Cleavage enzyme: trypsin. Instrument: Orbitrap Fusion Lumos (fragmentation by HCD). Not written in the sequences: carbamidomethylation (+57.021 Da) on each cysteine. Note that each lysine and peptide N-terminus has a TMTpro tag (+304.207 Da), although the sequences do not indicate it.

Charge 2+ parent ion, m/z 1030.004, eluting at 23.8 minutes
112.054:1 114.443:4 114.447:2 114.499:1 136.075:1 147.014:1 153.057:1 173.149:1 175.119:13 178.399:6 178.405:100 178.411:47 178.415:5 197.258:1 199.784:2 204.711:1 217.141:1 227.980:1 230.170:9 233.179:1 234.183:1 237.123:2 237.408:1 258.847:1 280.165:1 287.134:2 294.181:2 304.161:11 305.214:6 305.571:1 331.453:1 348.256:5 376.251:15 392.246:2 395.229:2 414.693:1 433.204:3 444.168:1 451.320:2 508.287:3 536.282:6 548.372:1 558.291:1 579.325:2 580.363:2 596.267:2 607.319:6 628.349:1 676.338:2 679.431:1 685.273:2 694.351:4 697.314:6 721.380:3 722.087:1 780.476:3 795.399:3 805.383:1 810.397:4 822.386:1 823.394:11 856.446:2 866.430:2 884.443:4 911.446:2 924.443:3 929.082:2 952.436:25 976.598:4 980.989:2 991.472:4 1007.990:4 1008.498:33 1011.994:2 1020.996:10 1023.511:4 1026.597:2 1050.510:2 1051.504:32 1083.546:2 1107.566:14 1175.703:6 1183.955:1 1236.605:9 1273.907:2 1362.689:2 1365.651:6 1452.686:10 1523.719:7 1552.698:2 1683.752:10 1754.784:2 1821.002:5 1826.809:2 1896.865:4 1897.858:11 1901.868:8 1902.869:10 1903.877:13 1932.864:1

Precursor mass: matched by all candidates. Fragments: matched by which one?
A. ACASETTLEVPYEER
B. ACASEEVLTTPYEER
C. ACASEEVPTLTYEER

C - ACASEEVPTLTYEER. Matched b and y ion counts: 15 for A, 18 for B and 22 for C.

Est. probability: 0.99
Ion assignments: y8 at 1008.498; b7 at 1051.504; b6 at 952.436; b1 at 376.251; y9 at 1107.566; y1 at 175.119; y2 at 304.161; b5 at 823.394; p-H2O++ at 1020.996; y12 at 1452.686; y14 at 1683.752; y10 at 1236.605; y13 at 1523.719; b2 at 536.282; y11 at 1365.651; whole tag at 305.214; b3 at 607.319; y5 at 697.314; a1 at 348.256; y8-NH3 at 991.472; b4 at 694.351; y6 at 810.397; a7 at 1023.511; y3 at 433.204; a6 at 924.443; a2 at 508.287; a5 at 795.399; y4 at 596.267; a3 at 579.325; b10 at 1362.689; y7 at 911.446; b4-H2O at 676.338; y2-NH3 at 287.134; b5-H2O at 805.383; Y immonium at 136.075